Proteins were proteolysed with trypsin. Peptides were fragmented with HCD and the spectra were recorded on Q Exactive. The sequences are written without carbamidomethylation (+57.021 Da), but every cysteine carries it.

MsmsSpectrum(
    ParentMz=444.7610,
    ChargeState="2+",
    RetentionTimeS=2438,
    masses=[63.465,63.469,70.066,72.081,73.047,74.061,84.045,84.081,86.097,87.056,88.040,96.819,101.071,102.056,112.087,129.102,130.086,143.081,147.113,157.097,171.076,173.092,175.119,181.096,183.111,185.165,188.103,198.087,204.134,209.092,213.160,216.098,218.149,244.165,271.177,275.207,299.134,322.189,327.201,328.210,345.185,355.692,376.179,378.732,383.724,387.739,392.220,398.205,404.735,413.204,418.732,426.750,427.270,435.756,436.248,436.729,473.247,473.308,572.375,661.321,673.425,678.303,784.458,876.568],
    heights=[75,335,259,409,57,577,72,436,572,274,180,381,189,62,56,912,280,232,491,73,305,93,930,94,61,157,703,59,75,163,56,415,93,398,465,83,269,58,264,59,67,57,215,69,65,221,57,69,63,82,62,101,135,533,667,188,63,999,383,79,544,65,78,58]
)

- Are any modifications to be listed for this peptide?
  No modification to report.

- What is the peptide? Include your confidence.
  {"NTTVPTKK": 0.99}

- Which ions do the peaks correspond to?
  70.066 is P immonium, 72.081 is V immonium, 74.061 is T immonium, 84.081 is K-NH3 immonium, 87.056 is a1, 129.102 is y1-H2O, 130.086 is y1-NH3, 147.113 is y1, 188.103 is a2, 198.087 is b2-H2O, 216.098 is b2, 275.207 is y2, 299.134 is b3-H2O, 327.201 is internal-PTK, 328.210 is y6-H2O++, 378.732 is y7-H2O++, 387.739 is y7++, 398.205 is b4-H2O, 435.756 is parent-H2O++, 436.248 is parent-NH3++, 473.308 is y4, 572.375 is y5, 673.425 is y6

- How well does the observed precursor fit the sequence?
  theoretical_mz=444.7611; error=-0.2 ppm.

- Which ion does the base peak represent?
  At m/z 473.308 the ion is y4, which denotes the last 4 residues (PTKK), charge 1+.

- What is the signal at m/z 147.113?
  m/z 147.113 is identified as y1, representing the last residue (K), charge 1+.

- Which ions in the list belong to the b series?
  b2.